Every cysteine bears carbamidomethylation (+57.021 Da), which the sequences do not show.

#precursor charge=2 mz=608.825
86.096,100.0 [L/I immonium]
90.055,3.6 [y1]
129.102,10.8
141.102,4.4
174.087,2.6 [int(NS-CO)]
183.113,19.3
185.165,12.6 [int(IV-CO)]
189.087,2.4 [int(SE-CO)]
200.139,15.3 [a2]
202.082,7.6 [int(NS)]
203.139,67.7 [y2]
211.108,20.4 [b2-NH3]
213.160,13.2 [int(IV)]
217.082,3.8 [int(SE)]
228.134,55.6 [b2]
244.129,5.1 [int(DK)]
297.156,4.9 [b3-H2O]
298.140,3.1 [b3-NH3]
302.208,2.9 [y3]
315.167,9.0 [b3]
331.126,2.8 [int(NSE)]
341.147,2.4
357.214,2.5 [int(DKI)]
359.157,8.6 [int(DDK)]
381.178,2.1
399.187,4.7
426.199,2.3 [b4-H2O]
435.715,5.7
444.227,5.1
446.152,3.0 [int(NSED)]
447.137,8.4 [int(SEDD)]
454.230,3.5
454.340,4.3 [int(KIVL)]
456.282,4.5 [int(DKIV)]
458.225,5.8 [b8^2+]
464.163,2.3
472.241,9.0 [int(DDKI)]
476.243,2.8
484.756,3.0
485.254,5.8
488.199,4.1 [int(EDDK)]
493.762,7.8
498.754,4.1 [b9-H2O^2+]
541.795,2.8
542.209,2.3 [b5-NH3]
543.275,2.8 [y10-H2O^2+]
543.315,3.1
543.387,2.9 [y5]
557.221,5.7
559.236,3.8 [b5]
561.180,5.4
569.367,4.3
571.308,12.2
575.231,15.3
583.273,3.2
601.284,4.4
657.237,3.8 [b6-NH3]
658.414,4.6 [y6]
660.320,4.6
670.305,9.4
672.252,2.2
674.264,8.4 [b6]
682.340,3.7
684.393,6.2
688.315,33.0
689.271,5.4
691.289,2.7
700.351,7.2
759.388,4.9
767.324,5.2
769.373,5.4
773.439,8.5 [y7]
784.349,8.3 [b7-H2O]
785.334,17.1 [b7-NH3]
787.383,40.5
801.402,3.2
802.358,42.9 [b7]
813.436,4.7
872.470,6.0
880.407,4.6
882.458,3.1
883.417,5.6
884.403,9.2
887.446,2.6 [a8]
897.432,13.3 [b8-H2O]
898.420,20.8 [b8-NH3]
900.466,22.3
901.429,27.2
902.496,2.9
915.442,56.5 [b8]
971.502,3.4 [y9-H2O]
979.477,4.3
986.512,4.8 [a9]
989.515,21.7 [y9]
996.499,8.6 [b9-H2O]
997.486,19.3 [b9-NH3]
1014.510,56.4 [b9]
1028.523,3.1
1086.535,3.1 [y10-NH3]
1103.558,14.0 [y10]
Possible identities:
  INSEDDKIVLA | confident
Mods: none; Formula: C52H89N13O20; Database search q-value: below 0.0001; Observed mass: 1215.635 Da

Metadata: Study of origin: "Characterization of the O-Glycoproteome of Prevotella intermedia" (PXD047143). The biological source of the sample is Prevotella intermedia ATCC 25611 = DSM 20706. Sample conditions: strain: ATCC 25611. For digestion, trypsin was used. Mass spectrometer used: Orbitrap Fusion Lumos.